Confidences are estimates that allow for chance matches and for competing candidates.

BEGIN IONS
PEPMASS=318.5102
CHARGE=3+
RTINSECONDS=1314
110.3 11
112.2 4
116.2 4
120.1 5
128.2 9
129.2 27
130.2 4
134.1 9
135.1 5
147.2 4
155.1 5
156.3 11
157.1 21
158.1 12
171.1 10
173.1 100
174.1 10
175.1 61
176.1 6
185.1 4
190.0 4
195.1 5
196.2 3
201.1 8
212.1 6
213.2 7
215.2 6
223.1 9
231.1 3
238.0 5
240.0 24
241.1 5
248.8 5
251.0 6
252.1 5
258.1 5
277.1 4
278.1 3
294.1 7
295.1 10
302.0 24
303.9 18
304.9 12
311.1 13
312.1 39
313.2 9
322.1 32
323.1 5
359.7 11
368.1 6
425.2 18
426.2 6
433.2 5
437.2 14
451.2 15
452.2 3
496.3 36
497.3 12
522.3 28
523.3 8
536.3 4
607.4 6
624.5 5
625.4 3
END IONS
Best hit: SLEQALHR, 0.99
Mods: none | Calculated mass: 952.5090 Da | Precursor mass error: -0.3 ppm | Matched intensity: 46% | Bond coverage: 5 of 7 | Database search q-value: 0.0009 | Source protein: ATP-dependent Clp protease ATP-binding subunit ClpA (clpA, A0A1S1P5W2) | Precursor neutral mass: 952.509 Da | Order not shown by the fragments: S1-L2, E3-Q4
Peak labels: {"175.1": "y1 +R", "312.1": "y2 +H", "425.2": "y3 +L", "496.3": "y4 +A", "248.8": "y4(2+)", "201.1": "b2 +SL", "322.1": "b6(2+)", "295.1": "y2-17", "173.1": "a2", "302.0": "a3", "110.3": "imm H", "426.2": "y3 isotope", "497.3": "y4 isotope"}

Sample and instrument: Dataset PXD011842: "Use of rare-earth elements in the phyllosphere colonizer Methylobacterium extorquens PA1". The origin of the sample is Methylorubrum extorquens PA1. Cells lysed in 8 M urea by sonication, reduced with TCEP, alkylated with iodoacetamide, trypsin-digested, C18-desalted; nanoLC on a 50 cm EASY-Spray C18 column, Orbitrap Fusion DDA top-speed with HCD and ion-trap MS2. Sample conditions: strain: PA1; material: bacterial cells. The enzyme used for digestion was trypsin. Acquired on Orbitrap Fusion with HCD. Fragment m/z values are accurate only to about 0.5.